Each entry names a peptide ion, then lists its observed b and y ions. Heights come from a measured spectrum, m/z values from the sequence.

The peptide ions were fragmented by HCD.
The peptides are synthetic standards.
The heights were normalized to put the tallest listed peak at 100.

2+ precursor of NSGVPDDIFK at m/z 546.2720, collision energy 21
147.113 1 y1
202.082 25 b2
259.104 31 b3
294.181 1 y2
358.172 41 b4
367.690 4 y6++
407.265 1 y3
417.224 1 y7++
445.735 1 y8++
455.225 1 b5
489.251 2 y9++
522.292 1 y4
570.252 1 b6
637.319 1 y5
685.279 1 b7
734.372 100 y6
798.363 1 b8
833.440 4 y7
890.462 19 y8
945.431 1 b9
977.494 1 y9

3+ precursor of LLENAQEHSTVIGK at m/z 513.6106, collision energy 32
147.113 23 y1
204.134 81 y2
227.175 42 b2
317.218 35 y3
371.216 5 y7++
416.287 7 y4
499.767 6 y9++
535.285 31 y10++
541.298 6 b5
592.307 49 y11++
604.366 23 y6
656.828 100 y12++
696.859 3 b13++
713.370 62 y13++
741.425 33 y7
870.468 21 y8
998.527 12 y9
1069.564 13 y10
1183.607 4 y11
1222.606 8 b11

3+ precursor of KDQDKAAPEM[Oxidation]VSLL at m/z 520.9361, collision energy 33
132.102 100 y1
244.129 8 b2
245.186 22 y2
308.158 1 b5++
332.218 1 y3
343.677 2 b6++
372.188 3 b3
379.196 9 b7++
427.722 5 b8++
487.215 7 b4
492.243 23 b9++
565.761 44 b10++
615.295 19 b11++
615.310 19 b5
658.811 16 b12++
686.347 3 b6
715.353 3 b13++
716.853 1 y13++
757.384 12 b7
854.437 1 b8
983.479 2 b9
1130.515 1 b10

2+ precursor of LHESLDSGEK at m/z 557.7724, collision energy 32
147.113 9 y1
251.150 62 b2
276.155 1 y2
333.177 4 y3
380.193 16 b3
420.209 25 y4
467.225 2 b4
501.230 100 y9++
535.236 5 y5
580.309 1 b5
648.320 5 y6
695.336 7 b6
735.352 22 y7
839.389 2 b8
864.395 69 y8
968.432 3 b9
1001.453 3 y9

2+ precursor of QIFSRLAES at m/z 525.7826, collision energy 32
106.050 12 y1
235.092 2 y2
242.150 5 b2
306.130 1 y3
405.211 1 y7++
473.261 5 b8++
575.315 9 y5
632.352 1 b5
662.347 27 y6
745.436 1 b6
809.415 100 y7
816.473 2 b7
922.499 6 y8
945.515 1 b8

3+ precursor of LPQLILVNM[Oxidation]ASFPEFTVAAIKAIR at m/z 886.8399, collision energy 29
175.119 10 y1
211.144 8 b2
288.203 3 y2
339.203 39 b3
359.240 12 y3
371.750 5 y7++
421.285 5 y8++
452.287 48 b4
471.808 6 y9++
487.335 13 y4
545.343 6 y10++
565.371 53 b5
600.419 12 y5
609.864 3 y11++
658.390 71 y12++
671.456 22 y6
678.455 26 b6
731.924 19 y13++
742.493 43 y7
775.440 6 y14++
777.523 25 b7
810.959 7 y15++
841.562 23 y8
884.477 7 y16++
891.566 12 b8
941.498 21 y17++
991.032 16 y18++
1038.602 6 b9
1047.574 36 y19++
1089.678 22 y10
1104.116 13 y20++
1109.639 8 b10
1160.658 7 y21++
1196.671 7 b11
1218.720 13 y11
1224.688 5 y22++
1315.773 100 y12
1343.739 10 b12
1462.842 14 y13
1549.874 9 y14
1620.911 2 y15

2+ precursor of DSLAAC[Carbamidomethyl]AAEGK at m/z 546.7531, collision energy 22
147.113 2 y1
203.066 24 b2
204.134 21 y2
316.150 62 b3
318.145 1 y6++
333.177 14 y3
353.663 3 y7++
387.187 53 b4
389.182 6 y8++
404.214 11 y4
445.724 61 y9++
458.225 18 b5
475.251 15 y5
489.240 4 y10++
618.255 4 b6
635.282 50 y6
689.292 3 b7
706.319 97 y7
760.329 3 b8
777.356 100 y8
889.372 4 b9
890.440 13 y9

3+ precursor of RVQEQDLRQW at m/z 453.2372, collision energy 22
192.621 5 b3++
205.097 25 y1
256.177 32 b2
257.143 14 b4++
301.674 7 y4++
321.172 12 b5++
333.156 4 y2
359.188 4 y5++
378.685 10 b6++
384.235 60 b3
423.217 6 y6++
489.257 44 y3
513.278 77 b4
551.767 2 y8++
577.307 55 b9++
602.341 49 y4
641.337 11 b5
717.368 100 y5
756.363 30 b6
845.426 11 y6

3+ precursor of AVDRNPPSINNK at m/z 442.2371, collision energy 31
147.113 25 y1
171.113 11 b2
261.156 11 y2
336.687 11 y6++
375.199 20 y3
385.214 22 y7++
442.235 56 y8++
488.283 7 y4
520.286 10 y9++
556.284 100 b5
575.315 29 y5
577.799 48 y10++
627.333 19 y11++
672.367 54 y6
769.420 13 y7

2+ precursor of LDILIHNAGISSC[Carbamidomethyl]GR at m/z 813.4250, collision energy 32
175.119 8 y1
229.118 10 b2
232.140 3 y2
342.202 71 b3
392.171 3 y3
455.286 42 b4
479.203 4 y4
529.743 56 y10++
566.235 19 y5
568.370 6 b5
574.327 1 b11++
586.285 20 y11++
642.828 12 y12++
679.319 3 y6
699.370 25 y13++
705.429 11 b6
736.341 28 y7
756.883 4 y14++
807.378 32 y8
819.472 6 b7
890.509 5 b8
921.421 65 y9
947.531 6 b9
1058.480 100 y10
1060.615 2 b10
1171.564 30 y11
1284.648 7 y12
1397.732 1 y13

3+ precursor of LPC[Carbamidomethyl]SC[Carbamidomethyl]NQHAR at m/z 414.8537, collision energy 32
175.119 38 y1
246.156 83 y2
383.215 76 y3
393.177 27 y6++
436.693 59 y7++
511.274 26 y4
516.709 100 y8++
565.235 39 y9++
625.316 35 y5
872.379 97 y7
1032.410 38 y8